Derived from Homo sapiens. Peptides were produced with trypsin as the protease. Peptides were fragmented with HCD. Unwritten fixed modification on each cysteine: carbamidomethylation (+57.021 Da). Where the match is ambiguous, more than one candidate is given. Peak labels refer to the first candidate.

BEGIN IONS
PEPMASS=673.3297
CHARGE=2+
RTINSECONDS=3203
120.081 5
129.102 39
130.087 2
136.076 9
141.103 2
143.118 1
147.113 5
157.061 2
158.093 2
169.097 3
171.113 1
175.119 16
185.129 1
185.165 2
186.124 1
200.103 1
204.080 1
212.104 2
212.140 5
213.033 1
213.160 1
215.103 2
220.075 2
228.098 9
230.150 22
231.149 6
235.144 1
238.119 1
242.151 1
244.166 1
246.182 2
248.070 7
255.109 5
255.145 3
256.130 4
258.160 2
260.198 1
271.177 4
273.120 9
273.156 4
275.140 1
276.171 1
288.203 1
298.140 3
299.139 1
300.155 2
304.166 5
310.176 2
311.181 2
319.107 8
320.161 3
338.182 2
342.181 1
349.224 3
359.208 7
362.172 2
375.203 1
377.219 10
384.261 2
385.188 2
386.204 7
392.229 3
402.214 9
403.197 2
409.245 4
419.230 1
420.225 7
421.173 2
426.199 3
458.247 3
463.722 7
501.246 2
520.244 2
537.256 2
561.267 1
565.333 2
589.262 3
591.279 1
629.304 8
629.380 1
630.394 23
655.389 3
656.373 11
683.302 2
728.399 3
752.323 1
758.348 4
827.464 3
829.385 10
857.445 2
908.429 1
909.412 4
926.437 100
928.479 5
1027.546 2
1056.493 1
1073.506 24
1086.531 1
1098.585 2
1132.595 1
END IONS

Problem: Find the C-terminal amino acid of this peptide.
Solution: R, that is, arginine.

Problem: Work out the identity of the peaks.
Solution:
* 175.119 = y1 +R
* 338.182 = y2 +Y
* 501.246 = y3 +Y
* 629.304 = y4 +Q
* 758.348 = y5 +E
* 829.385 = y6 +A
* 926.437 = y7 +P
* 463.722 = y7 2+
* 1073.506 = y8 +F
* 537.256 = y8 2+
* 273.156 = b2 +[Carbamyl]-TK
* 420.225 = b3 +F
* 158.093 = y1-NH3
* 908.429 = y7-H2O
* 909.412 = y7-NH3
* 255.145 = b2-H2O
* 256.130 = b2-NH3
* 402.214 = b3-H2O
* 403.197 = b3-NH3
* 392.229 = a3
* 141.103 = internal-PA-CO
* 169.097 = internal-PA
* 276.171 = internal-KF
* 298.140 = internal-PAE
* 421.173 = internal-EQY
* 426.199 = internal-PAEQ
* 589.262 = internal-PAEQY
* 752.323 = internal-PAEQYY
* 120.081 = F immonium
* 136.076 = Y immonium

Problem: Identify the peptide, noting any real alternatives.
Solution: [Carbamyl]-TKFPAEQYYR
Confidence in the match: firm, 99%
Next best: none

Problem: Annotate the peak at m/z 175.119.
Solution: mz=175.119; ion=y1; description=the last residue (R), charge 1+

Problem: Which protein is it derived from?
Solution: Translin (TSN, Q15631), residues 77 to 86.

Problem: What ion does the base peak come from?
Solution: The ion y7 gives the peak at m/z 926.437; it corresponds to the last 7 residues (PAEQYYR), charge 1+.

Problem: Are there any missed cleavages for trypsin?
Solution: It contains 1, located after K2.